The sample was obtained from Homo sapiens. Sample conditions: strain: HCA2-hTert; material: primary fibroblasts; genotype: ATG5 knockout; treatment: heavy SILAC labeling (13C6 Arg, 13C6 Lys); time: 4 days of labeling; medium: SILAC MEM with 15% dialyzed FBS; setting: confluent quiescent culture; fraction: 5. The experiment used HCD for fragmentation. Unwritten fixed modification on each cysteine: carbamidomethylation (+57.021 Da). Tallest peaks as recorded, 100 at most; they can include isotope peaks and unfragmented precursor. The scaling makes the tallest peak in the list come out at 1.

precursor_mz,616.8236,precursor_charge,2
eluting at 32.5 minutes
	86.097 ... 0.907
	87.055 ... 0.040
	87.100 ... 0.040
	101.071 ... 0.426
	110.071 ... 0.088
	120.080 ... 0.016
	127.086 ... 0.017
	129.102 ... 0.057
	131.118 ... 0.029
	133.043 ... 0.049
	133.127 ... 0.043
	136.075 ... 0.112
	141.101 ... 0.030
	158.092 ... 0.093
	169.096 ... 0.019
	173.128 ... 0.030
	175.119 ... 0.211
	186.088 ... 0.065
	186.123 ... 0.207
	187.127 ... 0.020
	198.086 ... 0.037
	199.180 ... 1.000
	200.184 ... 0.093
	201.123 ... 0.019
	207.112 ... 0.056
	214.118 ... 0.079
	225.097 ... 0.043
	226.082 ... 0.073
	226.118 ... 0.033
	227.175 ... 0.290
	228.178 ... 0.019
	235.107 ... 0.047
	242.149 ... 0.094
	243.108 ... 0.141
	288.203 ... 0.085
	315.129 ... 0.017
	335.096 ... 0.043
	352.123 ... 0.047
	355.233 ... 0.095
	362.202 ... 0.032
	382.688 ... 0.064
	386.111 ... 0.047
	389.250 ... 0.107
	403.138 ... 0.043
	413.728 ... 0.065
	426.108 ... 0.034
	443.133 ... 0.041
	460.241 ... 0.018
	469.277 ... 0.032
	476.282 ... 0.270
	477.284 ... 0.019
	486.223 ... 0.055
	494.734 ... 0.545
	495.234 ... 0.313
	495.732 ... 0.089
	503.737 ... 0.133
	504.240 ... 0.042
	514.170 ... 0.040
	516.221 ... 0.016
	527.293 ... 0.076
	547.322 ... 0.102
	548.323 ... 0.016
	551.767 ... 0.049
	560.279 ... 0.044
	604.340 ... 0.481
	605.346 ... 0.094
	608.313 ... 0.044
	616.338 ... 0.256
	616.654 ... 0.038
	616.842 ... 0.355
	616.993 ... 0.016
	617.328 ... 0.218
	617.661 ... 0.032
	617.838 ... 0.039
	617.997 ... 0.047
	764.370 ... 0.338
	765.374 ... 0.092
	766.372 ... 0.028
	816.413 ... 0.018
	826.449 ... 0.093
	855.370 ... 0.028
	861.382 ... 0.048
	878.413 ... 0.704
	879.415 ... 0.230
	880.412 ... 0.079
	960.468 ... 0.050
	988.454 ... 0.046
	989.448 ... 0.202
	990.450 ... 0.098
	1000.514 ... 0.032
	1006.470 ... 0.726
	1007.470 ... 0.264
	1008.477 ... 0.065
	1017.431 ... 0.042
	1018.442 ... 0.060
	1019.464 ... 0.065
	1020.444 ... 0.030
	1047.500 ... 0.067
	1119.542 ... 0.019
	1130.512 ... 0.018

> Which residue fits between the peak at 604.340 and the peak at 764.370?
Gap of 160.030 observed, consistent with residue mass 160.031 for cysteine (C) with carbamidomethylation.

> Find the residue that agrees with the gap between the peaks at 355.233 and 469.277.
A difference of 114.044 is observed; it matches asparagine (N), residue mass 114.043.

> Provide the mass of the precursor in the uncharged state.
Taking the proton mass 1.00728 off the m/z and then multiplying by 2 gives 1231.633 Da.

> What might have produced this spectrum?
- LIQNCGASTIR 0.99

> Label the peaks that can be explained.
a2	199.180
Imm-L/I	86.097
y9	1006.470
y8	878.413
y9-18^2	494.734
y6	604.340
Imm-Q	101.071
y7	764.370
y9-18^2 iso1	495.234
b2	227.175
y4	476.282
y9 iso1	1007.470
y8 iso1	879.415
y1	175.119
y9-17	989.448
internal QN	243.108
y9^2	503.737
y3	389.250
y5	547.322
y9-17 iso1	990.450
b3	355.233
internal IQ	242.149
y6 iso1	605.346
a2 iso1	200.184
y1-17	158.092
y7 iso1	765.374
y9-18^2 iso2	495.732
y2	288.203
y8 iso2	880.412
y9 iso2	1008.477
y7^2	382.688
Imm-C(cam)	133.043
y10-17^2	551.767
y8-17	861.382
y9-18	988.454
precursor-17^2	608.313
y10^2	560.279
internal QNC	403.138
y9^2 iso1	504.240
Imm-N	87.055
Imm-L/I iso1	87.100
b4	469.277
y7 iso2	766.372
y4 iso1	477.284
b2 iso1	228.178
y5 iso1	548.323
internal IQNC	516.221

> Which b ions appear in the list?
b2, b3 and b4.

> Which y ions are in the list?
y1, y2, y3, y4, y5, y6, y7, y8, y9 and y10.

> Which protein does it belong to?
T-complex protein 1 subunit gamma (CCT3, P49368), residues 451 to 461.

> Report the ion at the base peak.
What appears at m/z 199.180 is a2, namely the first 2 residues (LI), charge 1+, minus CO.